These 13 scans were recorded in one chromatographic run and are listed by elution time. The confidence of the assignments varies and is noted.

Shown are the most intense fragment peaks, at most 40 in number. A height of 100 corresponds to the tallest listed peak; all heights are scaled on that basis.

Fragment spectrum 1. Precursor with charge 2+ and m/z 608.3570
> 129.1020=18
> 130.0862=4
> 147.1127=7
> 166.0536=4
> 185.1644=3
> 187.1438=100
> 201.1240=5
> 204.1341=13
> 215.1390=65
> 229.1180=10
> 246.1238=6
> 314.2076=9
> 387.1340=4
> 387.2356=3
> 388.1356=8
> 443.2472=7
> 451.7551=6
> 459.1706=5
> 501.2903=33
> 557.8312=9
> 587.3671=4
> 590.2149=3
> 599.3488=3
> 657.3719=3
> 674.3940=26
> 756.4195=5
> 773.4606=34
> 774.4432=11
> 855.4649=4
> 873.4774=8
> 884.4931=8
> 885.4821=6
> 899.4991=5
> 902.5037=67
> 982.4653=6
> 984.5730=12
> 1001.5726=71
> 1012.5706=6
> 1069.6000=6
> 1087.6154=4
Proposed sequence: TLVEVSRNLGK (firm)
Modified residues: none
Molecular formula: C52H94N16O17
Matched intensity: 86%
Organism: Homo sapiens
Assigned peaks: 129.1020: y1-H2O, 130.0862: y1-NH3, 147.1127: y1, 187.1438: a2, 201.1240: int. VE-CO, 204.1341: y2, 215.1390: b2, 229.1180: int. VE, 314.2076: b3, 387.2356: y7 2+, 443.2472: b4, 451.7551: y8 2+, 501.2903: y9 2+, 557.8312: y10 2+, 587.3671: y5, 599.3488: p-H2O 2+, 657.3719: y6-NH3, 674.3940: y6, 773.4606: y7, 884.4931: y8-H2O, 885.4821: y8-NH3, 899.4991: b8, 902.5037: y8, 1001.5726: y9, 1012.5706: b9, 1069.6000: b10

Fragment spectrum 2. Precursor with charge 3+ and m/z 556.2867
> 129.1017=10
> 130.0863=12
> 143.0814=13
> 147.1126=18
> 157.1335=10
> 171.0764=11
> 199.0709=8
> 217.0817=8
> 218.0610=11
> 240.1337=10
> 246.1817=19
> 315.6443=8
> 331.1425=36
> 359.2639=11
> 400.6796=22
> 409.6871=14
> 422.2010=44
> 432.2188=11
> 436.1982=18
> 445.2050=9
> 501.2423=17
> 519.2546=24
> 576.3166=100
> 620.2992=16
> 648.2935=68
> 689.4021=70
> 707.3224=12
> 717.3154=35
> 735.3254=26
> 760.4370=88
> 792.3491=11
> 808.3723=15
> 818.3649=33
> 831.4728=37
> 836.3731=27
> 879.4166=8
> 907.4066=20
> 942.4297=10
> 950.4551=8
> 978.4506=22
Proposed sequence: SRSTSESTAALGC[Carbamidomethyl]LVK (firm)
Modified residues: carbamidomethylation on C13
Molecular formula: C67H119N21O26S
Matched intensity: 83%
Assigned peaks: 129.1017: y1-H2O, 130.0863: y1-NH3, 143.0814: int. AA, 147.1126: y1, 199.0709: int. SE-H2O, 217.0817: int. SE, 218.0610: int. GC[Carbamidomethyl], 246.1817: y2, 315.6443: b6-H2O 2+, 331.1425: int. LGC[Carbamidomethyl], 359.2639: y3, 409.6871: b8-H2O 2+, 432.2188: b4, 445.2050: b9-H2O 2+, 501.2423: b5-H2O, 519.2546: b5, 576.3166: y5, 620.2992: a6, 648.2935: b6, 689.4021: y6, 717.3154: b7-H2O, 735.3254: b7, 760.4370: y7, 818.3649: b8-H2O, 831.4728: y8, 836.3731: b8, 879.4166: a9, 907.4066: b9, 950.4551: a10, 978.4506: b10

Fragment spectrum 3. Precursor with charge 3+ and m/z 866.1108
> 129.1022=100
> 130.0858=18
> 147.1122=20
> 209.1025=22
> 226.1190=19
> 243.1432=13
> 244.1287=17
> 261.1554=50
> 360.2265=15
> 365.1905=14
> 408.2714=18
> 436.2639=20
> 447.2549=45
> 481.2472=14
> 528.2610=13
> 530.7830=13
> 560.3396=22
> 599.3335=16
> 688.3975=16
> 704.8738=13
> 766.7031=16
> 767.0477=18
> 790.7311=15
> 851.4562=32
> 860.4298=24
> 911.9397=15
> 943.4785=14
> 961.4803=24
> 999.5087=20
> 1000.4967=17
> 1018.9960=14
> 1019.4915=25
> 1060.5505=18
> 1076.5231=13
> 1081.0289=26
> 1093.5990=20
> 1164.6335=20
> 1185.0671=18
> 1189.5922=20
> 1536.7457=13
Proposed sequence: VKAHYGGFTVQ[Deamidated]NEANKYQISVNK (fair) or VKAHYGGFTVQN[Deamidated]EANKYQISVNK (speculative)
Organism: Homo sapiens
Assigned peaks (best match): 129.1022: y1-H2O, 130.0858: y1-NH3, 147.1122: y1, 209.1025: int. AH, 243.1432: y2-H2O, 244.1287: y2-NH3, 261.1554: y2, 360.2265: y3, 408.2714: a4, 436.2639: b4, 447.2549: y4, 481.2472: b9 2+, 530.7830: b10 2+, 560.3396: y5, 599.3335: b5, 688.3975: y6, 766.7031: y20 3+, 851.4562: y7, 860.4298: b8, 943.4785: b9-H2O, 961.4803: b9, 999.5087: y18 2+, 1018.9960: b18 2+, 1019.4915: b18 2+ 13C, 1060.5505: b10, 1081.0289: y19 2+, 1093.5990: y9, 1164.6335: y10, 1185.0671: y21 2+, 1189.5922: b11, 1536.7457: y13

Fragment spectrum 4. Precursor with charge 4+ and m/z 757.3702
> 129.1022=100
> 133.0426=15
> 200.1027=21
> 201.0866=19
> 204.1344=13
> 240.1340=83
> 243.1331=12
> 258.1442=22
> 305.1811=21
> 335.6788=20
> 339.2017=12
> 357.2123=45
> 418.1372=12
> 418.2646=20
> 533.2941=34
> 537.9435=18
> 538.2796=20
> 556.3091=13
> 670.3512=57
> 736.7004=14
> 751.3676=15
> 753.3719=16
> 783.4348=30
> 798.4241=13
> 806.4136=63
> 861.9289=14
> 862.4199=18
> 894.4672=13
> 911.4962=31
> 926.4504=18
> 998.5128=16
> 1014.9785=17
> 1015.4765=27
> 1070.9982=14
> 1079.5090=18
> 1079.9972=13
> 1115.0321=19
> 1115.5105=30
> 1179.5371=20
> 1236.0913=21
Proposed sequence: EKVAQLEAQ[Deamidated]C[Carbamidomethyl]QEPC[Carbamidomethyl]KDTVQIHDITGK (good) or EKVAQLEAQC[Carbamidomethyl]Q[Deamidated]EPC[Carbamidomethyl]KDTVQIHDITGK (speculative)
Modified residues: deamidation on Q9, carbamidomethylation on C10 and carbamidomethylation on C14
Molecular formula: C126H208N36O46S2
Matched intensity: 89%
Organism: Homo sapiens
Assigned peaks (best match): 129.1022: y1-H2O, 133.0426: C(cam) immonium, 200.1027: int. AQ, 201.0866: int. EA, 204.1344: y2, 240.1340: b2-H2O, 243.1331: int. LE, 258.1442: b2, 305.1811: y3, 335.6788: y6 2+, 339.2017: b3-H2O, 357.2123: b3, 418.1372: int. Q[Deamidated]C[Carbamidomethyl]Q, 418.2646: y4, 533.2941: y5, 537.9435: y14 3+, 538.2796: y14 3+ 13C, 556.3091: b5, 670.3512: y6, 783.4348: y7, 798.4241: b7, 806.4136: y14 2+, 861.9289: y15-H2O 2+, 862.4199: y15-NH3 2+, 894.4672: y8-NH3, 911.4962: y8, 926.4504: y16-NH3 2+, 998.5128: b9, 1014.9785: y17 2+, 1015.4765: y17 2+ 13C, 1070.9982: y18-NH3 2+, 1079.5090: y18 2+, 1179.5371: y20 2+, 1236.0913: y21 2+

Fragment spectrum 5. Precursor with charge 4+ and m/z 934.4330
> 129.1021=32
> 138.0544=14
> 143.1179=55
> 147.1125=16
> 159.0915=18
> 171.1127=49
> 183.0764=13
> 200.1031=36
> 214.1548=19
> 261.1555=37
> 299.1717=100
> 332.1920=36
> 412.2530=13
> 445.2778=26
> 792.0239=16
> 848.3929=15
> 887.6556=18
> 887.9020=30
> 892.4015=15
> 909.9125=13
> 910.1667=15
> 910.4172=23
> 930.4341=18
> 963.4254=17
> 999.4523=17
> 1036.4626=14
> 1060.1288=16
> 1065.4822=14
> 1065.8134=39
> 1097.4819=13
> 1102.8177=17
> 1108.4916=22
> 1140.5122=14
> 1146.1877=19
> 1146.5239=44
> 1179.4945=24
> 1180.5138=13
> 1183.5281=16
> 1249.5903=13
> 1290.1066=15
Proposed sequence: VAQLEAQC[Carbamidomethyl]QEPC[Carbamidomethyl]KDTVQIHDITGKDC[Carbamidomethyl]QDIANK with a sodium ion in place of a proton (+21.982 Da) (unlocalised) (tentative)
Assigned peaks: 129.1021: y1-H2O, 143.1179: a2, 147.1125: y1, 171.1127: b2, 200.1031: int. AQ, 261.1555: y2, 299.1717: b3, 332.1920: y3, 412.2530: b4, 445.2778: y4, 848.3929: y7, 963.4254: y8, 1065.4822: y27 3+, 1065.8134: y27 3+ 13C, 1097.4819: b28 3+, 1108.4916: y28 3+, 1146.1877: y29 3+, 1146.5239: y29 3+ 13C, 1179.4945: b10, 1249.5903: y11

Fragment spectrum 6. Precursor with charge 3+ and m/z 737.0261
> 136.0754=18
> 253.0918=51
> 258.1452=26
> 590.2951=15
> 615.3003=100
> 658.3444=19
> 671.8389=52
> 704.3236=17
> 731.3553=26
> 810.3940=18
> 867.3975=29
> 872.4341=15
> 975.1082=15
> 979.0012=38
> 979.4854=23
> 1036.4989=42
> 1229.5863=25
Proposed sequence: HDSSIRYLQEIYNSNNQK (good)
Modified residues: none
Molecular formula: C94H145N29O33
Matched intensity: 86%
Organism: Homo sapiens
Assigned peaks: 136.0754: Y immonium, 253.0918: b2, 258.1452: y2-NH3, 590.2951: y5, 615.3003: b10 2+, 671.8389: b11 2+, 704.3236: y6, 731.3553: p-NH3 3+, 810.3940: b13 2+, 867.3975: y7, 979.0012: y16 2+, 1036.4989: y17 2+, 1229.5863: b10

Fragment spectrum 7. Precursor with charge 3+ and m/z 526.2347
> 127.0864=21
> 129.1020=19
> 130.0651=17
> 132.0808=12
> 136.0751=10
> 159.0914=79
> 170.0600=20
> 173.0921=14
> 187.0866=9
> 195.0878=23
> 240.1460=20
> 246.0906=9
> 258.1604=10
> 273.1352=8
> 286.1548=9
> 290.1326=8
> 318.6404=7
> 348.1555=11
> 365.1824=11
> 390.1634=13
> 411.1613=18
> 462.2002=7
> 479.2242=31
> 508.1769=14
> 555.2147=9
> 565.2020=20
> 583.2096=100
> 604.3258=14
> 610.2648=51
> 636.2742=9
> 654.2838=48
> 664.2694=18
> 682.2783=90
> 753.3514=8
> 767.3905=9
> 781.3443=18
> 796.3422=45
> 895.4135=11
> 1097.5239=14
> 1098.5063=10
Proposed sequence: HGTDDGVVWMNW[Dioxidation]K (good)
Modified residues: dioxidation on W12
Molecular formula: C69H97N19O22S
Matched intensity: 77%
Organism: Homo sapiens
Assigned peaks: 129.1020: y1-H2O, 159.0914: W immonium, 195.0878: b2, 246.0906: int. MN, 258.1604: int. VW-CO, 286.1548: int. VW, 348.1555: y2-NH3, 365.1824: y2, 390.1634: y5-NH3 2+, 411.1613: b4, 462.2002: y3-NH3, 479.2242: y3, 508.1769: b5-H2O, 555.2147: a6, 565.2020: b6-H2O, 583.2096: b6, 610.2648: y4, 654.2838: a7, 664.2694: b7-H2O, 682.2783: b7, 753.3514: a8, 781.3443: b8, 796.3422: y5, 895.4135: y6

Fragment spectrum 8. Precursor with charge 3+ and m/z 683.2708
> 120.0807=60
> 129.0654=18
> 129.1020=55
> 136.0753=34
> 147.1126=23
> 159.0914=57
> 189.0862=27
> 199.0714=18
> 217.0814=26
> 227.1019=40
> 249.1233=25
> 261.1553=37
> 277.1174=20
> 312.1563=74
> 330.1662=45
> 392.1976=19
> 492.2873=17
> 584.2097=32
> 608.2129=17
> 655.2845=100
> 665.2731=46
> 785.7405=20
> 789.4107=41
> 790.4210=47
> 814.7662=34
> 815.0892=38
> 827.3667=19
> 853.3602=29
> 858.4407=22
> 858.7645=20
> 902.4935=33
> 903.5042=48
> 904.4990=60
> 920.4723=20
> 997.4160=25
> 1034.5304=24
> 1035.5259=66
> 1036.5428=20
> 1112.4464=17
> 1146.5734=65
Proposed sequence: FEGNC[Carbamidomethyl]AEQDGSGW[Dioxidation]WMNK (tentative) or FEGNC[Carbamidomethyl]AEQDGSGWW[Dioxidation]MNK (tentative)
Organism: Homo sapiens
Assigned peaks (best match): 120.0807: F immonium, 129.1020: y1-H2O, 147.1126: y1, 159.0914: W immonium, 249.1233: a2, 261.1553: y2, 277.1174: b2, 392.1976: y3, 608.2129: b5, 853.3602: y6, 997.4160: y8, 1112.4464: y9

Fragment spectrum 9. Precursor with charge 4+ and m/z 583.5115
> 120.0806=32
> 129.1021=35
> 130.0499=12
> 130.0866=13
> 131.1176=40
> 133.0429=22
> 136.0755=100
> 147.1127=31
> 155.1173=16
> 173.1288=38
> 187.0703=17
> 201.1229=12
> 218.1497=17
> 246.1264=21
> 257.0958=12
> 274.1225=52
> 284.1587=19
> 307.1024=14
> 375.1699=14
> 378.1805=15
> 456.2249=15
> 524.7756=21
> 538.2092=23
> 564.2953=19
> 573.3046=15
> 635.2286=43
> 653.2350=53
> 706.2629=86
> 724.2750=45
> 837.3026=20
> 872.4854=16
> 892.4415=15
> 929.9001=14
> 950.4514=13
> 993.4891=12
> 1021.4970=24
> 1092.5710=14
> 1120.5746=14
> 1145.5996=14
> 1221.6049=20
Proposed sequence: no peptide assigned

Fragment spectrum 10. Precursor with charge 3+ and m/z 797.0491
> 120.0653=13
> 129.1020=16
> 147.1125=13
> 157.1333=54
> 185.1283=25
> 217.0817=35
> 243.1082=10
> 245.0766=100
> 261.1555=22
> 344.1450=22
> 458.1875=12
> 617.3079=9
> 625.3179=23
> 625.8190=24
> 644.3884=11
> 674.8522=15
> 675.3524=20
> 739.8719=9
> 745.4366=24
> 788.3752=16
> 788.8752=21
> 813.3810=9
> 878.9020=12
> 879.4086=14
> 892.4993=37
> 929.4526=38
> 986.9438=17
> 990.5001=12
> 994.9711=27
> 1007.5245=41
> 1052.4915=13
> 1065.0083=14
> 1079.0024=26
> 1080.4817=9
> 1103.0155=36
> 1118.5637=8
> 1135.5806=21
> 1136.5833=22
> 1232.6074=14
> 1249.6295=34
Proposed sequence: ALTDMPQMRMELERPGGNEIT (good)
Modified residues: none
Molecular formula: C98H165N29O34S3
Matched intensity: 26%
Organism: Homo sapiens
Assigned peaks: 120.0653: y1, 157.1333: a2, 185.1283: b2, 929.4526: y16 2+, 994.9711: y17 2+, 1052.4915: y18 2+, 1079.0024: b19 2+, 1103.0155: y19 2+

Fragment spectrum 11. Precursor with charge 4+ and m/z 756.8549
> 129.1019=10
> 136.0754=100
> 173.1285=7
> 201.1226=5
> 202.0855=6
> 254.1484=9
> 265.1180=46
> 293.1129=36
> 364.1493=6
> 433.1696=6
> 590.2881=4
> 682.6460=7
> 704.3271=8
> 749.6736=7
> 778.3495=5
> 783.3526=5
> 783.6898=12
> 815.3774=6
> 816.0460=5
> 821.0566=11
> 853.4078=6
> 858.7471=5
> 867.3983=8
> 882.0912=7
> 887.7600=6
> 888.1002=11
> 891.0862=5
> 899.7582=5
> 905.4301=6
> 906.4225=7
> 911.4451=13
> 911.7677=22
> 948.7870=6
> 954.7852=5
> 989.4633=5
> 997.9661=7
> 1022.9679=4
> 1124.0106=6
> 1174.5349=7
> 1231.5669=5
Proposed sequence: YEASILTHDSSIRYLQEIYNSNNQK with a calcium ion in place of two protons (+37.947 Da) (unlocalised) (tentative)
Assigned peaks: 129.1019: y1-H2O, 136.0754: Y immonium, 173.1285: int. SI-CO, 201.1226: int. SI, 265.1180: a2, 293.1129: b2, 364.1493: b3, 433.1696: b4-H2O, 590.2881: y5, 704.3271: y6, 749.6736: y18 3+, 783.3526: y19 3+, 783.6898: y19 3+ 13C, 821.0566: y20 3+, 858.7471: y21 3+, 867.3983: y7, 887.7600: y22 3+, 888.1002: y22 3+ 13C, 911.4451: y23 3+, 989.4633: y16-NH3 2+, 997.9661: y16 2+, 1022.9679: b17 2+, 1124.0106: y18 2+, 1174.5349: y19 2+

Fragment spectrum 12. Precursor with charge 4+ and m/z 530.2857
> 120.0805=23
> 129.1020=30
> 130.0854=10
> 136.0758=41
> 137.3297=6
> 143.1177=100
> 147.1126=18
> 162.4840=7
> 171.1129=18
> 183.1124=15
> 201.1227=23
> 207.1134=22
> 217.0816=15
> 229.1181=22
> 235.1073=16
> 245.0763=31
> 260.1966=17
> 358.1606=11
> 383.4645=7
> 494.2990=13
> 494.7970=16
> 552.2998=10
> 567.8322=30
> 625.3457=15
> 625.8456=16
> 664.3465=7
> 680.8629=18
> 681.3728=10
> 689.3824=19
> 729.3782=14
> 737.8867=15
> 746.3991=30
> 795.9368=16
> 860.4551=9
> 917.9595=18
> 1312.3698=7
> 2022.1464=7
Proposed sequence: GLIDEVNQDFTNRIN[Deamidated]KLK (tentative) or GLIDEVNQDFTN[Deamidated]RINKLK (tentative)
Organism: Homo sapiens
Assigned peaks (best match): 120.0805: F immonium, 129.1020: y1-H2O, 130.0854: y1-NH3, 143.1177: a2, 147.1126: y1, 171.1129: b2, 201.1227: int. ID-CO, 217.0816: int. DE-CO, 229.1181: int. ID, 245.0763: int. DE, 260.1966: y2, 358.1606: int. IDE, 494.2990: y8 2+, 494.7970: y8 2+ 13C, 567.8322: y9 2+, 625.3457: y10 2+, 625.8456: y10 2+ 13C, 680.8629: y11-NH3 2+, 689.3824: y11 2+, 737.8867: y12-NH3 2+, 746.3991: y12 2+, 795.9368: y13 2+, 860.4551: y14 2+, 917.9595: y15 2+

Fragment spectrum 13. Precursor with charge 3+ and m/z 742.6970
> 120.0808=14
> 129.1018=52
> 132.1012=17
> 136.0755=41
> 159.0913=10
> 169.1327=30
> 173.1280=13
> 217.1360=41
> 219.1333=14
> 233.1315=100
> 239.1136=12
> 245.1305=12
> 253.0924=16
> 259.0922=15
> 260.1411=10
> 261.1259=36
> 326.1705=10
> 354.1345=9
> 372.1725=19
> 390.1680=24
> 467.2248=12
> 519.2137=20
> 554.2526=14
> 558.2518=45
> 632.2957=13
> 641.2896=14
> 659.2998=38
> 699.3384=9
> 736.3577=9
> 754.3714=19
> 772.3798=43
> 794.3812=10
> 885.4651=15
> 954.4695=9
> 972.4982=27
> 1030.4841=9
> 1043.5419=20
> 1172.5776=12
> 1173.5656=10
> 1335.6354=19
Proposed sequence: M[Oxidation]LEEIMKYEASILTHDSSI (firm)
Modified residues: oxidation on M1
Molecular formula: C96H156N22O34S2
Matched intensity: 78%
Organism: Homo sapiens
Assigned peaks: 132.1012: y1, 136.0755: Y immonium, 217.1360: int. IM-CO, 219.1333: y2, 233.1315: a2, 239.1136: int. TH, 245.1305: int. IM, 253.0924: int. HD, 259.0922: int. EE, 260.1411: int. MK, 261.1259: b2, 326.1705: b3-CH4SO, 372.1725: int. LEE, 390.1680: b3, 467.2248: int. LTHD, 519.2137: b4, 558.2518: y5, 632.2957: b5, 641.2896: y6-H2O, 659.2998: y6, 699.3384: b6-CH4SO, 754.3714: y7-H2O, 772.3798: y7, 885.4651: y8, 972.4982: y9, 1043.5419: y10, 1172.5776: y11, 1335.6354: y12

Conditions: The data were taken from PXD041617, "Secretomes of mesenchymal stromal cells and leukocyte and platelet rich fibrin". Source organism: Homo sapiens. Sample details: material: L-PRF conditioned medium; extract: conditioned medium, 3 kDa ultrafiltration. enzyme=trypsin. Fragmentation was carried out by HCD, with LTQ Orbitrap Elite as the instrument.